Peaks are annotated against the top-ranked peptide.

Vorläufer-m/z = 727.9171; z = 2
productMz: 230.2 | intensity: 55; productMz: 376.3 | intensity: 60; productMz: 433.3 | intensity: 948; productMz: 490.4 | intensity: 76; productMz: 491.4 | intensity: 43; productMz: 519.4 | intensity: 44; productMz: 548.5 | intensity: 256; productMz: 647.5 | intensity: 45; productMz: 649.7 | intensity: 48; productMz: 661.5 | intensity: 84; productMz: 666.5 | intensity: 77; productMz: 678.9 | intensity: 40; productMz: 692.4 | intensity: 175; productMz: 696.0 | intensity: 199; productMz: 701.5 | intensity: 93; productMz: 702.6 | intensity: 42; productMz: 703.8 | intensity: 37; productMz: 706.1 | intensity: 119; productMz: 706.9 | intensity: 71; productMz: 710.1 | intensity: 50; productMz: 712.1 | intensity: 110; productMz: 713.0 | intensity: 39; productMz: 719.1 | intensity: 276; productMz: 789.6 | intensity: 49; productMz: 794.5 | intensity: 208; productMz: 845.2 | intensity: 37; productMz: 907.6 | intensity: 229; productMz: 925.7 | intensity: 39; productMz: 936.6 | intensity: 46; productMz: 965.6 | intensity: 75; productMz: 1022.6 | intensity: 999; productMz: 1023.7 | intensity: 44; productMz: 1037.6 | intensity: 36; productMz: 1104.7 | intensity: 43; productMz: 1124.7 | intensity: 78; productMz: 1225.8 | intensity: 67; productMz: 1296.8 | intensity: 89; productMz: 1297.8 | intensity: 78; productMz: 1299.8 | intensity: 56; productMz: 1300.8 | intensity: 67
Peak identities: 1022.6 b7; 433.3 y2; 719.1 parent-H2O++; 548.5 y3; 907.6 b6; 794.5 b5; 661.5 y4; 1124.7 y8; 666.5 b4; 376.3 y1; 789.6 y5; 936.6 y6; 1023.7 b7 isotope; 519.4 b3; 1037.6 y7
Candidate: (tmt)-TSTFQIN(deam)GK(tmt) (99%)
Modified residues: a TMT 6/10/11-plex tag on the N-terminus, deamidation on N7 and a TMT 6/10/11-plex tag on K9
Precursor error: +1.0 ppm
Share of listed intensity explained: 66%
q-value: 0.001
Taxon: Homo sapiens
Observed mass: 1453.820 Da

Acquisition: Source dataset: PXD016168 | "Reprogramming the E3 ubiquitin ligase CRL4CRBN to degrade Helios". Origin (species): Homo sapiens. Sample details: run type: fraction series; strain: Jurkat; material: cells; health: T-cell acute lymphoblastic leukemia cell line; time: 4 hours; tmt channels: vehicle (DMSO) x3, ALV1 1 µM, ALV2 1 µM; fraction: 18. The digest was prepared with trypsin. Fragmentation was carried out by CID, with Orbitrap Fusion Lumos as the instrument. MS2 resolution: low (0.5 m/z tolerance).